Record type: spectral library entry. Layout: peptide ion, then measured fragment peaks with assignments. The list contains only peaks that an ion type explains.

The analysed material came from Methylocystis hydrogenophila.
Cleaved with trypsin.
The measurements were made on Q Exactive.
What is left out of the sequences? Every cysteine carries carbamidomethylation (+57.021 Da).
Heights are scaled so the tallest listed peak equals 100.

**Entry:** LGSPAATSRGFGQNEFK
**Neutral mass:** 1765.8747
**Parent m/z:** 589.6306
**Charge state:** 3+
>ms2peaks
129.102(36)[y1-H2O]  130.086(19)[y1-NH3]  141.102(19)[int PA-CO]  143.118(30)[a2]  145.061(9)[int GS]  147.113(36)[y1]  157.097(13)[int SP-CO]  167.082(8)[int SP-H2O]
169.097(18)[int PA]  171.113(57)[b2]  185.092(13)[int SP]  238.118(24)[int SPA-H2O]  240.134(10)[b3-H2O]  256.129(6)[int SPA]  258.145(12)[b3]  294.181(39)[y2]
503.919(74)[y14^3]  585.288(9)[y10^2]  585.791(9)[y10^2 isotope]  635.812(29)[y11^2]  662.326(6)[y12-H2O^2]  662.820(9)[y12-NH3^2]  671.330(89)[y12^2]  706.849(100)[y13^2]
722.350(7)[y6]  746.865(10)[y14-NH3^2]  755.375(100)[y14^2]  798.889(21)[y15^2]  818.402(12)[y16-H2O^2]  827.402(84)[y16^2]
END
Reliability: 0.99